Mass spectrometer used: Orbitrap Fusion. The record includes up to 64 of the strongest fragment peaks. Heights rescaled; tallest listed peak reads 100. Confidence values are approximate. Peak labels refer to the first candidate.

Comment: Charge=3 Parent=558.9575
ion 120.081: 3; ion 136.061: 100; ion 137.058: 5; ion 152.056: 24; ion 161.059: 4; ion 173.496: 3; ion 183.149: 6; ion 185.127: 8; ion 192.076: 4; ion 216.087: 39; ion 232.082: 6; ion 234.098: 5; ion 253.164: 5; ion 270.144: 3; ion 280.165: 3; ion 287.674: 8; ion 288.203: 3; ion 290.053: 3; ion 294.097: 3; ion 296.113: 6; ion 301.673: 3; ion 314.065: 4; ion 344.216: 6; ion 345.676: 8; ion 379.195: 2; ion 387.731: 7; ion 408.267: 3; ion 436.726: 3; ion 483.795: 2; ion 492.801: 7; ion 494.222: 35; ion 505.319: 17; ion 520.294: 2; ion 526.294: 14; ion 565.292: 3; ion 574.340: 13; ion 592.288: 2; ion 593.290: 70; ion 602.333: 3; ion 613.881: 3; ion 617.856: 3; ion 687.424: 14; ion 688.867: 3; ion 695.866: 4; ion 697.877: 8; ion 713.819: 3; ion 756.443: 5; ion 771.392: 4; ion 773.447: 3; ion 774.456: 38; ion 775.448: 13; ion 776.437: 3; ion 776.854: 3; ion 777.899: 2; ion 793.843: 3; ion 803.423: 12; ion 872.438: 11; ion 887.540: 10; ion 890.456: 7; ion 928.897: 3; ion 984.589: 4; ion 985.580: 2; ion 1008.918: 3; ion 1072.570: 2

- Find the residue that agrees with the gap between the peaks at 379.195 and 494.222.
  The residue mass of aspartate (D) is 115.027, which matches the gap of 115.027.

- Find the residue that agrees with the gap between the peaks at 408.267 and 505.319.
  The difference is 97.052, which corresponds to proline (P), residue mass 97.053.

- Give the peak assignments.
  y1 +R(+10.01) 185.13; y3 +SK(+8.01) 408.27; y4 +P 505.32; y4 2+ 253.16; y7 +SLS(+79.97) 872.44; b3 +R(+10.01)PD 379.20; b4 +D 494.22; b5 +V 593.29; b6 2+ +P 345.68; b7 +L 803.42; b8 +S 890.46; y5-H3PO4 574.34; y5-H3PO4 2+ 287.67; y6-H3PO4 687.42; y6-H3PO4 2+ 344.22; y7-H3PO4 774.46; y7-H3PO4 2+ 387.73; y8-H3PO4 887.54; y9-H3PO4 984.59; y9-H3PO4 2+ 492.80; b10-H3PO4 1072.57; a5 565.29; prec-H3PO4 3+ 526.29; y7-H3PO4 isotope 775.45; y9-H3PO4 isotope 985.58

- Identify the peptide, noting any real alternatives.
  R(+10.01)PDDVPLSLS(+79.97)PSK(+8.01)R(+10.01) 0.99

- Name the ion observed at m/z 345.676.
  Ion: b6 2+. m/z: 345.676. Corresponds to the first 6 residues (RPDDVP), charge 2+.

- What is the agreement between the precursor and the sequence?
  Theoretical m/z 558.9572; mass error +0.6 ppm.

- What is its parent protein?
  Leucine-rich repeat and WD repeat-containing protein 1 (LRWD1, Q9UFC0), residues 234 to 247.

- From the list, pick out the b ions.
  b3, b4, b5, b6, b7 and b8.